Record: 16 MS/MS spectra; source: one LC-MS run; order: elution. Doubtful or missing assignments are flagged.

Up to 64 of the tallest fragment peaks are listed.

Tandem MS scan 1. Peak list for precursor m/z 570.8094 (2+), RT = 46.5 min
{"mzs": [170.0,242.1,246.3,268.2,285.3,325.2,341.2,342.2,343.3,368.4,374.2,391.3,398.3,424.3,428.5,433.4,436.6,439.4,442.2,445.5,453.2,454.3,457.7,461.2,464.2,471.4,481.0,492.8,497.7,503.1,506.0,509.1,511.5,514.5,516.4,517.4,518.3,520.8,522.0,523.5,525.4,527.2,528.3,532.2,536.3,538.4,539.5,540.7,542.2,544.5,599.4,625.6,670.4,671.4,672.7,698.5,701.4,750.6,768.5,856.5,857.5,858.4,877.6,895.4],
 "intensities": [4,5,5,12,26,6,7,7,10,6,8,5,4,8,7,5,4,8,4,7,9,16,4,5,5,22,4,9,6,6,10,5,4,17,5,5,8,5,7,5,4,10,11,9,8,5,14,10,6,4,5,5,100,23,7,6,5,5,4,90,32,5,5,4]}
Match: LK[Carbamyl]GEPQAQAR
Certainty: 0.90
Elemental formula: C47H81N17O16
Share of listed intensity explained: 56%
Peak annotations: {"y2": 246.3, "b2-NH3": 268.2, "b2": 285.3, "b3-NH3": 325.2, "y3": 374.2, "y4": 445.5, "b4-H2O": 453.2, "b4-NH3": 454.3, "b4": 471.4, "y9^2": 514.5, "y6": 670.4, "y6 iso1": 671.4, "y8": 856.5, "y8 iso1": 857.5, "b8-H2O": 877.6, "b8": 895.4}

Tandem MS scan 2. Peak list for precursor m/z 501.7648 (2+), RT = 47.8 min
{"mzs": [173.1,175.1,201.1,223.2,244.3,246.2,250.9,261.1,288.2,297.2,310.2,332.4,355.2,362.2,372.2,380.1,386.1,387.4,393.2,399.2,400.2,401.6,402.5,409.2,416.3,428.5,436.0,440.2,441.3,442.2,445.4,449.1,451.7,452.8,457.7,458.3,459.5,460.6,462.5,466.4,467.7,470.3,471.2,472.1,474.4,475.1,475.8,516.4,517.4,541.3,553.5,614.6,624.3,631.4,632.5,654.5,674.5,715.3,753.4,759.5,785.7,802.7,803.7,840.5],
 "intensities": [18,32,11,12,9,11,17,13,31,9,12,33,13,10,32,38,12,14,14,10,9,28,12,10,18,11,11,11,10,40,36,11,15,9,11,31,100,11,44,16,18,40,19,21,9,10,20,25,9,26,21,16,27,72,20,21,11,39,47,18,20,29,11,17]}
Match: AEK[Carbamyl]DALANK
Certainty: 0.90
Elemental formula: C41H71N13O16
Share of listed intensity explained: 29%
Peak annotations: {"a2": 173.1, "b2": 201.1, "y2-NH3 or b4^2": 244.3, "y2": 261.1, "y3": 332.4, "b3-NH3": 355.2, "b3": 372.2, "y4": 445.4, "y8^2": 466.4, "y5": 516.4, "y5 iso1": 517.4, "b5-NH3": 541.3, "y6": 631.4, "y6 iso1": 632.5, "b6-NH3": 654.5, "y7": 802.7, "y7 iso1": 803.7}

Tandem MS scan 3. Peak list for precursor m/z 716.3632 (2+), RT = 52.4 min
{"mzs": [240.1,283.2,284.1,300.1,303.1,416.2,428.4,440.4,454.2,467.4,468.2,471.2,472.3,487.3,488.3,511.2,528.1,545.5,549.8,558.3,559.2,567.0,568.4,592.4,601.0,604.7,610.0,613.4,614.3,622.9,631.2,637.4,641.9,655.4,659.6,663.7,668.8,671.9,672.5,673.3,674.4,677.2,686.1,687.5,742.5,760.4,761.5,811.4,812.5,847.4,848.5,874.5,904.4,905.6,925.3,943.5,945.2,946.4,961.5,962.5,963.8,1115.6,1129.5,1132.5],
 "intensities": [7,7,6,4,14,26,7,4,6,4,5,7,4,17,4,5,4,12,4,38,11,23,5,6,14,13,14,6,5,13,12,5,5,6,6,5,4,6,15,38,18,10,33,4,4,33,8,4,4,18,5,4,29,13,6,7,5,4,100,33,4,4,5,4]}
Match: AVEK[Carbamyl]GGSSDAALQR
Certainty: 0.90
Elemental formula: C57H98N20O23
Share of listed intensity explained: 65%
Peak annotations: {"b3": 300.1, "y2": 303.1, "y3": 416.2, "b4-NH3": 454.2, "b4": 471.2, "y4": 487.3, "y4 iso1": 488.3, "b5-NH3": 511.2, "b5": 528.1, "y5": 558.3, "y5 iso1": 559.2, "y11^2": 567.0, "b6-NH3": 568.4, "y12^2": 631.2, "y6": 673.3, "y6 iso1": 674.4, "y7": 760.4, "y7 iso1": 761.5, "y8": 847.4, "y8 iso1": 848.5, "y9": 904.4, "y9 iso1": 905.6, "y10-H2O": 943.5, "y10": 961.5, "y10 iso1": 962.5, "y11-NH3": 1115.6, "b12": 1129.5, "y11": 1132.5}

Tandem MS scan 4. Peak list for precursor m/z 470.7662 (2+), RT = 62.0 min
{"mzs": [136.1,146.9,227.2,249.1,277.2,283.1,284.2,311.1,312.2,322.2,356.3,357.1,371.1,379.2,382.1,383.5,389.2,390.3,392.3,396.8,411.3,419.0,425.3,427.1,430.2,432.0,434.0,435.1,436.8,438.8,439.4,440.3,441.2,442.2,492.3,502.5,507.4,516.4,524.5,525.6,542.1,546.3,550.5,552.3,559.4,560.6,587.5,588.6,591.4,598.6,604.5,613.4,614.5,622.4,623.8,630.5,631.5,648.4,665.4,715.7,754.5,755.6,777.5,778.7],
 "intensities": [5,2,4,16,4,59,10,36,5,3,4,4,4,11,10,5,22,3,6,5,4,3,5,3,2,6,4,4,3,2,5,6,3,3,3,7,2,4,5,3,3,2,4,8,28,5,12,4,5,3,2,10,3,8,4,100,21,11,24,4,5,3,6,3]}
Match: YFAGIAK[Carbamyl]K
Certainty: 0.85
Runners-up: anything else (0.15)
Elemental formula: C45H69N11O11
Share of listed intensity explained: 54%
Peak annotations: {"a2": 283.1, "b2": 311.1, "b3": 382.1, "y3": 389.2, "y3 iso1": 390.3, "y4": 502.5, "b5": 552.3, "y5": 559.4, "y5 iso1": 560.6, "y6-NH3": 613.4, "y6-NH3 iso1": 614.5, "y6": 630.5, "y6 iso1": 631.5}

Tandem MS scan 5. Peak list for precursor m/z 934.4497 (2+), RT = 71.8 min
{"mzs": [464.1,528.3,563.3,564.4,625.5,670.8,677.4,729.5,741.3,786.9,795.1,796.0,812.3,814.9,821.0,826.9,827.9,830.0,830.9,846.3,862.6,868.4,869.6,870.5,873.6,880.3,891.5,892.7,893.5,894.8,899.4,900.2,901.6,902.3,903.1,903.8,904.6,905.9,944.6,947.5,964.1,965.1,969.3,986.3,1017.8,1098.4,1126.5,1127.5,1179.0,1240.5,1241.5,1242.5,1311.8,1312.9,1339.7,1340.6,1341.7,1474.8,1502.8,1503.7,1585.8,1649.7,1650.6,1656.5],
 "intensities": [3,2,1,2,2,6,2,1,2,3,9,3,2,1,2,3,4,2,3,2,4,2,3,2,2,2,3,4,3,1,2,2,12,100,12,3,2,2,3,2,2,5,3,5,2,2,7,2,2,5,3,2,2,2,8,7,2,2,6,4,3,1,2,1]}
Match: [Carbamyl]-TAPAELSREENVYM[Oxidation]AK
Certainty: 0.40
Runners-up: anything else (0.60)
Peak annotations: {"y4": 528.3, "y6": 741.3, "y14^2": 826.9, "y15^2": 862.6, "b8": 869.6}

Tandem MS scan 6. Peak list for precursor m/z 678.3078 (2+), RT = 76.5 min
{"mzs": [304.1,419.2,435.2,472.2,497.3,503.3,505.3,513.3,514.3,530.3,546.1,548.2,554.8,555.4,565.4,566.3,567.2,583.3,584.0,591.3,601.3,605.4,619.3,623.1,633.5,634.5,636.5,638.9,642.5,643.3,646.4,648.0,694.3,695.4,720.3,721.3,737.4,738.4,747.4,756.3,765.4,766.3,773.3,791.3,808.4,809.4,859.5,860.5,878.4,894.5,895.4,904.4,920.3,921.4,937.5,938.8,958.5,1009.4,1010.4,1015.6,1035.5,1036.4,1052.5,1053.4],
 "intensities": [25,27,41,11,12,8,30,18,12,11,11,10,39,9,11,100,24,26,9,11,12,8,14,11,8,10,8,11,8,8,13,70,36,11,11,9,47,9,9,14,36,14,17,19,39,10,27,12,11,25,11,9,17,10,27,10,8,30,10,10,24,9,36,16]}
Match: no reliable match

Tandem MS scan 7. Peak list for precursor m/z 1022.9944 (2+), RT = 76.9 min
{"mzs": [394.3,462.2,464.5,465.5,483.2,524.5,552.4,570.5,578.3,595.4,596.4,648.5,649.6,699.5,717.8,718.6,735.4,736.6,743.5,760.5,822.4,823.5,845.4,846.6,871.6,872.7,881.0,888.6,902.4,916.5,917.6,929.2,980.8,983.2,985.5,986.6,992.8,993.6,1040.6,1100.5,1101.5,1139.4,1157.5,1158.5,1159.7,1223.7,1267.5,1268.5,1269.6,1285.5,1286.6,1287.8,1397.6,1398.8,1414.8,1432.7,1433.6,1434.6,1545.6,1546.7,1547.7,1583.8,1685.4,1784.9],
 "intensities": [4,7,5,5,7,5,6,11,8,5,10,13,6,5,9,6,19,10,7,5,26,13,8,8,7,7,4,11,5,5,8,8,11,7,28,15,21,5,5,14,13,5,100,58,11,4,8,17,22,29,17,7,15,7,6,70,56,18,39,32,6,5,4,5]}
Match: VAASK[Carbamyl]IFQGDYSSGETVDK
Certainty: 0.75
Runners-up: [Carbamyl]-VAASKIFQGDYSSGETVDK (0.15)
Peak annotations under the best match: {"y4": 462.2, "b5-NH3": 483.2, "y11-H2O^2": 570.5, "b6-H2O": 595.4, "b6-NH3": 596.4, "y6": 648.5, "y6 iso1": 649.6, "b13^2": 699.5, "y7": 735.4, "y7 iso1": 736.6, "b7-NH3": 743.5, "b7": 760.5, "y8": 822.4, "y8 iso1": 823.5, "b8-NH3": 871.6, "b8": 888.6, "y16^2": 902.4, "a9": 917.6, "y9": 985.5, "y9 iso1": 986.6, "y10": 1100.5, "y11": 1157.5, "y11 iso1": 1158.5, "b11": 1223.7, "y12-H2O": 1267.5, "y12-NH3": 1268.5, "y12": 1285.5, "y12 iso1": 1286.6, "b13": 1397.6, "b13 iso1": 1398.8, "y13-H2O": 1414.8, "y13": 1432.7, "y13 iso1": 1433.6, "y14": 1545.6, "y14 iso1": 1546.7, "b15": 1583.8}

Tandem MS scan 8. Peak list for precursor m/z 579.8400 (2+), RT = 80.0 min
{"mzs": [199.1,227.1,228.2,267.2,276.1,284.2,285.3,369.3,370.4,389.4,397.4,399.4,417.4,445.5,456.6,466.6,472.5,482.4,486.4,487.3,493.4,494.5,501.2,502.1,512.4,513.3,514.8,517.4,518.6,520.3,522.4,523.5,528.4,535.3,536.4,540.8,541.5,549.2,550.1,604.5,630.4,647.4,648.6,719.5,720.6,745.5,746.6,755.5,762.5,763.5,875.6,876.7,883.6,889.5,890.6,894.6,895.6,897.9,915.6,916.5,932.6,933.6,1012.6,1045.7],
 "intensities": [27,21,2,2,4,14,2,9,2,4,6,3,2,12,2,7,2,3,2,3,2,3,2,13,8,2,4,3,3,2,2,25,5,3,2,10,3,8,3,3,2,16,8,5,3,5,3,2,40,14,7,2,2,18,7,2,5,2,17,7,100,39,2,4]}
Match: LLGLDSK[Carbamyl]LEK
Certainty: 0.70
Runners-up: anything else (0.30)
Peak annotations: {"b2": 227.1, "y2": 276.1, "b3": 284.2, "a4": 369.3, "y3": 389.4, "b4": 397.4, "b5": 512.4, "b5 iso1": 513.3, "y9^2": 523.5, "y5-NH3": 630.4, "y5": 647.4, "y5 iso1": 648.6, "y6-NH3": 745.5, "y6-NH3 iso1": 746.6, "y6": 762.5, "y6 iso1": 763.5, "y7": 875.6, "y7 iso1": 876.7, "b8": 883.6, "y8-NH3": 915.6, "y8-NH3 iso1": 916.5, "y8": 932.6, "y8 iso1": 933.6, "b9": 1012.6, "y9": 1045.7}

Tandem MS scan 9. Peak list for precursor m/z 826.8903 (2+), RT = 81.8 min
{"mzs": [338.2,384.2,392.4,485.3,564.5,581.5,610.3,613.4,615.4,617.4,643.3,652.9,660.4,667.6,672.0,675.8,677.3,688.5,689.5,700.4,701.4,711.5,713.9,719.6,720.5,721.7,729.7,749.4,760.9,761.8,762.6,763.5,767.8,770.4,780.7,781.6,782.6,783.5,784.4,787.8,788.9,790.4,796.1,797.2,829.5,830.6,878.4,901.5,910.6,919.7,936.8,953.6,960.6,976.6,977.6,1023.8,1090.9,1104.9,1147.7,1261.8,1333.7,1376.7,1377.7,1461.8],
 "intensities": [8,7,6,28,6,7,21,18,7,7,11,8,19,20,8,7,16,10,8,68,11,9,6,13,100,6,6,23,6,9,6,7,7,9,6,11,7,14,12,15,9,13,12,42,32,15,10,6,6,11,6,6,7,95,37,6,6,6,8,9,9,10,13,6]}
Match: IYDNK[Carbamyl]FESQFYR
Certainty: 0.90
Elemental formula: C76H105N19O23
Share of listed intensity explained: 42%
Peak annotations: {"y2": 338.2, "b3": 392.4, "y3": 485.3, "y4": 613.4, "b5-NH3": 660.4, "b5": 677.3, "y5": 700.4, "y5 iso1": 701.4, "y11^2": 770.4, "y6": 829.5, "y6 iso1": 830.6, "b7": 953.6, "y7": 976.6, "y7 iso1": 977.6, "y8": 1147.7, "y9": 1261.8, "y10": 1376.7, "b11-NH3": 1461.8}

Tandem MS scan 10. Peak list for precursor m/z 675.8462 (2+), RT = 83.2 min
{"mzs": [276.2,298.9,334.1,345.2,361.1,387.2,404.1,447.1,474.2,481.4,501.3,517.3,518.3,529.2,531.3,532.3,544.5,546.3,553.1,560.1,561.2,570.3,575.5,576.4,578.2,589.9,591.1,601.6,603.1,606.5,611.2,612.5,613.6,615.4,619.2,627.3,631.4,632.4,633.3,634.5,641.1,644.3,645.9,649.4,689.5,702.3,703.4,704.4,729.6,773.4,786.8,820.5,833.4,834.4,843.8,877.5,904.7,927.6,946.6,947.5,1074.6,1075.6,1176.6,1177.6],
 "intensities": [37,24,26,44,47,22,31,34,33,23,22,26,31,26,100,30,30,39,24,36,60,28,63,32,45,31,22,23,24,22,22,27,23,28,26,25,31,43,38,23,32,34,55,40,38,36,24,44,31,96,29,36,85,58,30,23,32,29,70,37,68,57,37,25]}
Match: AFDLMAK[Carbamyl]GEGIR
Certainty: 0.90
Elemental formula: C58H95N17O18S
Share of listed intensity explained: 28%
Peak annotations: {"b3": 334.1, "y3": 345.2, "y7^2": 387.2, "b4": 447.1, "y4": 474.2, "y5": 531.3, "y5 iso1": 532.3, "b5": 578.2, "b6": 649.4, "y6": 702.3, "y7": 773.4, "b7": 820.5, "b8": 877.5, "y8": 904.7, "b11": 1176.6, "b11 iso1": 1177.6}

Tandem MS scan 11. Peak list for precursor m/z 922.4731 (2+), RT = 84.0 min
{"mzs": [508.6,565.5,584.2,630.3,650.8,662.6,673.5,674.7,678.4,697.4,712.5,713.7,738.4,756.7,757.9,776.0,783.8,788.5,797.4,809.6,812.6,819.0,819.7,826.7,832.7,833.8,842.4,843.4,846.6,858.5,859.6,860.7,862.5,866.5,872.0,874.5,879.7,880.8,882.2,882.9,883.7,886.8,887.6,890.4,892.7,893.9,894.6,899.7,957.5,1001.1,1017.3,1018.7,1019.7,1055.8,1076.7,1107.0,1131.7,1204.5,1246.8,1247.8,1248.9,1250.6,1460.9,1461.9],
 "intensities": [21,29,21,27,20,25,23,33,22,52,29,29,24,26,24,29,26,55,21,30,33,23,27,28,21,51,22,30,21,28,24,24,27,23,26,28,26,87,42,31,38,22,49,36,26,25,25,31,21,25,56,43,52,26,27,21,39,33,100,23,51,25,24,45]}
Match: K[Carbamyl]VIDVDLTEDQLEQR
Certainty: 0.70
Runners-up: [Carbamyl]-KVIDVDLTEDQLEQR (0.05); anything else (0.25)
Peak annotations under the best match: {"y5": 673.5, "y6": 788.5, "b7": 826.7, "y8": 1018.7, "y9": 1131.7, "y10": 1246.8, "y10 iso1": 1247.8, "y12": 1460.9}

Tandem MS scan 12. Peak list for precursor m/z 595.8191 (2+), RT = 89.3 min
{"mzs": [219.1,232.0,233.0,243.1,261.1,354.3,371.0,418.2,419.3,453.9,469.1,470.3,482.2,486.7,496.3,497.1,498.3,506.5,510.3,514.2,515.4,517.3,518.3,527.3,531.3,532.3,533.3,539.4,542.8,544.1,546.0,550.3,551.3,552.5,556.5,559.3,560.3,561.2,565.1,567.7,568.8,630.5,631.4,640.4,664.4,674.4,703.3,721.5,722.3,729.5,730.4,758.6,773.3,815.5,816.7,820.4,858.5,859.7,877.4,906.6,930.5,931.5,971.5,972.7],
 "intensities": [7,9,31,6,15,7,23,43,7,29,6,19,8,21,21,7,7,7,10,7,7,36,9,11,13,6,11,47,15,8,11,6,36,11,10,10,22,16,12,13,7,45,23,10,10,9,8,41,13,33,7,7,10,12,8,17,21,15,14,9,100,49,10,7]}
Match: LFN[Deamidated]GQIVWGR
Certainty: 0.98
Elemental formula: C56H83N15O14
Share of listed intensity explained: 43%
Peak annotations: {"y2": 232.0, "a2": 233.0, "b2-H2O": 243.1, "b2": 261.1, "y3": 418.2, "y3 iso1": 419.3, "y4": 517.3, "y4 iso1": 518.3, "a5": 533.3, "y9^2": 539.4, "y5": 630.5, "y5 iso1": 631.4, "b6": 674.4, "y6": 758.6, "b7": 773.3, "y7": 815.5, "y8": 930.5, "y8 iso1": 931.5}

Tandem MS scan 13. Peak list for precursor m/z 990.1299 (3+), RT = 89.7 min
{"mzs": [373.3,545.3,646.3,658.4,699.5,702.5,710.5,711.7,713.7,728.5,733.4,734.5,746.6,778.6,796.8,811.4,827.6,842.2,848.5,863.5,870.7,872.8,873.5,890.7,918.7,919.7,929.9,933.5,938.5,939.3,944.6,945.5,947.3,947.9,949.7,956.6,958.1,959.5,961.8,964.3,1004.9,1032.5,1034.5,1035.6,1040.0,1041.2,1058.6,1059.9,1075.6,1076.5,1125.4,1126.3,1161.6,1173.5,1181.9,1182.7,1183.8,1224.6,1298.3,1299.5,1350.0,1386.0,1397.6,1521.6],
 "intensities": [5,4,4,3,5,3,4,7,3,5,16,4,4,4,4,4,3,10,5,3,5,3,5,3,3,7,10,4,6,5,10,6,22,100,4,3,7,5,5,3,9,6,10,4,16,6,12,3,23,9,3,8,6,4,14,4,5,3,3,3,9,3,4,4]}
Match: QLNSYLK[Carbamyl]ANPGGPTSSEFDWSTGDTPR
Certainty: 0.90
Elemental formula: C128H190N36O46
Share of listed intensity explained: 42%
Peak annotations: {"y3": 373.3, "y5": 545.3, "y6": 646.3, "y12^2": 699.5, "b6-NH3": 702.5, "y7": 733.4, "y7 iso1": 734.5, "y15^2": 842.2, "y16^2": 870.7, "b7-NH3": 873.5, "y8": 919.7, "b8-NH3": 944.6, "b8-NH3 iso1": 945.5, "y18^2": 947.3, "b8": 961.8, "y19^2": 1004.9, "y9": 1034.5, "y9 iso1": 1035.6, "y20^2": 1040.0, "b9-NH3": 1058.6, "b9": 1075.6, "b9 iso1": 1076.5, "y22^2 or y10": 1181.9}

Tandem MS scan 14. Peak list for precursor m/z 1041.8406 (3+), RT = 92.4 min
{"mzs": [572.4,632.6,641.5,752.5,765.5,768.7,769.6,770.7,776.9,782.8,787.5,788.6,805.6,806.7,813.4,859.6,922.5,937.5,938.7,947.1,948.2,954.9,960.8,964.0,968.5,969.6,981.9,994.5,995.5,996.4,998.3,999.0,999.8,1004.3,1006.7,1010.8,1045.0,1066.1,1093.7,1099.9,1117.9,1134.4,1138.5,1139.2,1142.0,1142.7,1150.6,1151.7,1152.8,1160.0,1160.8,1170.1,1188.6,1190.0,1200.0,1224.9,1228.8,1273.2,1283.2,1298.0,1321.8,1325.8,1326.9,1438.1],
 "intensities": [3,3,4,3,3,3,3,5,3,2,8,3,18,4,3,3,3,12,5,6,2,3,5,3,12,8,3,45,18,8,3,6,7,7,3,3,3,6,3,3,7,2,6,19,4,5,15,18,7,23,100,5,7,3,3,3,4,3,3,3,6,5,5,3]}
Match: VSTFELQPGGTAPLSSTEK[Carbamyl]GVGPQMSFDGR
Certainty: 0.40
Runners-up: anything else (0.60)
Peak annotations: {"b7": 805.6, "b7 iso1": 806.7, "y8": 937.5, "y18^2": 968.5, "y9": 994.5, "y9 iso1": 995.5, "y10": 1093.7, "b23^2": 1142.7, "y11": 1150.6, "y23^2": 1160.0, "b12": 1188.6, "y12": 1321.8}

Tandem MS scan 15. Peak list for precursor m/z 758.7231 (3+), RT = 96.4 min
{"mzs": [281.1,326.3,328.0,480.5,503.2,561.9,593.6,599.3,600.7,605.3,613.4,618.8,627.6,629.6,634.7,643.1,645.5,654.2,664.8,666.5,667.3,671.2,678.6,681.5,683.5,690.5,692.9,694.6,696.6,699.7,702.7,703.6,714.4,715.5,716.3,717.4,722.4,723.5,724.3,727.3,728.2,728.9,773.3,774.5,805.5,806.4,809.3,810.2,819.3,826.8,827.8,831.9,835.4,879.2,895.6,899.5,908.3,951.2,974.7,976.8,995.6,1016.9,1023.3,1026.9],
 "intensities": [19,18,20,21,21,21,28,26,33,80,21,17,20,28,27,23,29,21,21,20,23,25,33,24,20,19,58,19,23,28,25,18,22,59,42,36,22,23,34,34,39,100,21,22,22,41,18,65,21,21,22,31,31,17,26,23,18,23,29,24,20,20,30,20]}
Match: unknown

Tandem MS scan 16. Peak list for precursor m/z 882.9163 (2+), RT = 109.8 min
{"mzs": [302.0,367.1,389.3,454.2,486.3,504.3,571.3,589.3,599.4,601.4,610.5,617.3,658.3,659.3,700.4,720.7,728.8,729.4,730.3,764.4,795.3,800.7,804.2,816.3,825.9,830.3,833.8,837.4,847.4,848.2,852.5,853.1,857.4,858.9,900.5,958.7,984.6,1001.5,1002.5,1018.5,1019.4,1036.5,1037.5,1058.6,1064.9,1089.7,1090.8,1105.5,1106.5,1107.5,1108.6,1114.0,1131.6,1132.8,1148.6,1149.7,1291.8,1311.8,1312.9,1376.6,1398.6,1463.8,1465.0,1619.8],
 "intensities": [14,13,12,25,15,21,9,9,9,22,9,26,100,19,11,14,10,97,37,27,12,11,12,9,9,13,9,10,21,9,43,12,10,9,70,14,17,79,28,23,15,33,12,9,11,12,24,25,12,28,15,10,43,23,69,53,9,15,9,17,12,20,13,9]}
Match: DWSDIFTK[Carbamyl]AGFSGYK
Certainty: 0.90
Elemental formula: C82H113N19O25
Share of listed intensity explained: 70%
Peak annotations: {"b3": 389.3, "y4": 454.2, "b4": 504.3, "a5": 589.3, "b5-H2O": 599.4, "y5": 601.4, "b5": 617.3, "y6": 658.3, "y6 iso1": 659.3, "y7": 729.4, "y7 iso1": 730.3, "b6": 764.4, "a7": 837.4, "b7-H2O": 847.4, "y8": 900.5, "y9": 1001.5, "y9 iso1": 1002.5, "b8-H2O": 1018.5, "b8-H2O iso1": 1019.4, "b8": 1036.5, "b8 iso1": 1037.5, "b9": 1107.5, "b9 iso1": 1108.6, "y10-NH3": 1131.6, "y10-NH3 iso1": 1132.8, "y10": 1148.6, "y10 iso1": 1149.7, "b11": 1311.8, "b11 iso1": 1312.9, "y12": 1376.6, "b12": 1398.6, "y13": 1463.8}

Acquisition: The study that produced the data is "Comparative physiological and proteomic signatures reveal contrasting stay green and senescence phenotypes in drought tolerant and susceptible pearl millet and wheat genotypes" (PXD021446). The study covers Triticum aestivum and [Pennisetum] glaucum subsp. monodii. Sample details: extract: total protein, SDS-PAGE pre-fractionated, in-gel tryptic digest. Peptides were generated by digestion with trypsin. Instrument = LTQ Orbitrap Elite; fragmentation = CID. Low-resolution MS/MS; allow 0.5 m/z on fragment masses.